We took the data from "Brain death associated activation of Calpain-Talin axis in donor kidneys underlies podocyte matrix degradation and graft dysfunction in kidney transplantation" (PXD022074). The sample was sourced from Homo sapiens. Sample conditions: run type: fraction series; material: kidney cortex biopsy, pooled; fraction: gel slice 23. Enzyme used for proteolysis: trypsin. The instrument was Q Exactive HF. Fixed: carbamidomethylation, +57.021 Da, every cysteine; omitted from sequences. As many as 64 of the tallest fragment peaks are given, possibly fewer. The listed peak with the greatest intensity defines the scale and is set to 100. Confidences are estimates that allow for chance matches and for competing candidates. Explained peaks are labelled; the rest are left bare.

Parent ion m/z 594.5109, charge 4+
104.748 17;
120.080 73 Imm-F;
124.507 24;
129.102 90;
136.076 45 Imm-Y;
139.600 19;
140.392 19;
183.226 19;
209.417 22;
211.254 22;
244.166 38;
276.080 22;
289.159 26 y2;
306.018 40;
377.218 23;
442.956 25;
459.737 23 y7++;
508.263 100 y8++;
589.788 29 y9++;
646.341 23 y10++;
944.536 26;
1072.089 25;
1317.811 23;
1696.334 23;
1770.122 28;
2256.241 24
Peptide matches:
- FCQECNNMLYPKEDKENR: good
Modified residues: only the fixed ones | Theoretical neutral mass: 2374.0140 Da | Error: +0.2 ppm | Share of listed intensity explained: 38% | Cleavages seen: 5 of 17 | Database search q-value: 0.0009 | Taxon: Homo sapiens | Precursor neutral mass: 2374.014 Da | Residues whose order the peaks leave open: F1-M8, K12-E16, N17-R18